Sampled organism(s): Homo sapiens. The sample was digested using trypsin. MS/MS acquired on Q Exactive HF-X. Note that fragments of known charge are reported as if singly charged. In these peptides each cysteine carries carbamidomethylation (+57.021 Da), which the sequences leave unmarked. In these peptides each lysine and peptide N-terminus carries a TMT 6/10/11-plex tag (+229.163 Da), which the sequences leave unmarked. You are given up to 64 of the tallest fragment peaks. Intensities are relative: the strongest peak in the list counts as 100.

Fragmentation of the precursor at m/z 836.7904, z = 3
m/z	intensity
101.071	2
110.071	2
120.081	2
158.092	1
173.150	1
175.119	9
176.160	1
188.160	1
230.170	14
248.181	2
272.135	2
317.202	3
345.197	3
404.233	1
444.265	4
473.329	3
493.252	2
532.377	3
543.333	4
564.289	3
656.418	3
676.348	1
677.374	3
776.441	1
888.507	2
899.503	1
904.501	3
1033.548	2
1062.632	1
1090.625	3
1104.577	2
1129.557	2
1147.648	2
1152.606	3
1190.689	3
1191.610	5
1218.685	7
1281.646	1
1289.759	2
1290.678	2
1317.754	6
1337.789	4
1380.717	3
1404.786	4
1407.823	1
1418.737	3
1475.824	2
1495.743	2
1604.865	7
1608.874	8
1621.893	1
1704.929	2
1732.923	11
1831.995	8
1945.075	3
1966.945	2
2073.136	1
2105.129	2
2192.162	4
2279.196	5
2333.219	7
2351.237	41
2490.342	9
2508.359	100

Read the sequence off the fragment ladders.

A neutral mass of 2507.349 Da follows from the precursor at m/z 836.7904 with charge 3+.

Beginning at water plus a proton (19.018), read the y ions from the C-terminus:
y1 175.119: +156.101 = R
y ion 493.252: +318.133 = a gap that this step does not resolve
y ion 564.289: +71.037 = A
y ion 677.374: +113.085 = L/I
y ion 776.441: +99.067 = V
y ion 904.501: +128.060 = Q
y ion 1033.548: +129.047 = E
y ion 1104.577: +71.029 = A
y ion 1191.610: +87.033 = S
y ion 1290.678: +99.068 = V
y ion 1418.737: +128.059 = possibly Q, or A + G (order not shown)
y ion 2105.129: +686.392 = a gap that this step does not resolve
y ion 2192.162: +87.033 = S
Gap from the last y ion to MH+: 316.19 = S with the terminal +229.16

The b-ion series, read from the N-terminus, with a start of 1.007 (one proton):
b1 317.202: +316.195 = S with the terminal +229.16
b2 404.233: +87.031 = S
b ion 676.348: +272.115 = a gap that this step does not resolve
b ion 1090.625: +414.277 = possibly G + K(+229.16) (order not shown)
b ion 1147.648: +57.023 = G
b ion 1218.685: +71.037 = A
b ion 1317.754: +99.069 = V
b ion 1404.786: +87.032 = S
b ion 1475.824: +71.038 = A
b ion 1604.865: +129.041 = E
b ion 1732.923: +128.058 = Q
b ion 1831.995: +99.072 = V
b ion 1945.075: +113.080 = L/I
b ion 2073.136: +128.061 = possibly Q, or A + G (order not shown)
Beyond the last b ion, up to the whole peptide (MH+, less water): 417.21 = a gap that this step does not resolve

Across the two ladders, b 2073.136 to the complement of y 493.252: 57.02 = G
Across the two ladders, b 2073.136 to the complement of y 175.119: 261.11 = possibly F + N (order not shown)

Sequence with mass gaps: SS<gap 272.115><gap 414.277>GAVSAEQVLAG<gap 261.11>R. I and L are not distinguished.

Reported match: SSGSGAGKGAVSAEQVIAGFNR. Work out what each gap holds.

272.115 Da is GSGA, whose residues add up to 272.112.
414.277 Da is GK(tmt), whose residues add up to 414.279.
261.11 Da is FN, whose residues add up to 261.111.
Its calculated mass is 2507.350 Da, and the precursor gives 2507.349.

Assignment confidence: high, 99%
Annotated peaks:
* 101.071 = imm. Q
* 120.081 = imm. F
* 158.092 = y1-NH3
* 175.119 = y1
* 230.170 = tag ion
* 272.135 = y2-NH3
* 317.202 = b1
* 404.233 = b2
* 493.252 = y4
* 564.289 = y5
* 676.348 = b6
* 677.374 = y6
* 776.441 = y7
* 888.507 = y15²⁺
* 904.501 = y8
* 1033.548 = y9
* 1062.632 = a8
* 1090.625 = b8
* 1104.577 = y10
* 1147.648 = b9
* 1190.689 = a10
* 1191.610 = y11
* 1218.685 = b10
* 1289.759 = a11
* 1290.678 = y12
* 1317.754 = b11
* 1404.786 = b12
* 1418.737 = y14
* 1475.824 = b13
* 1604.865 = b14
* 1704.929 = a15
* 1732.923 = b15
* 1831.995 = b16
* 1945.075 = b17
* 2073.136 = b19
* 2105.129 = y20
* 2192.162 = y21
* 2508.359 = precursor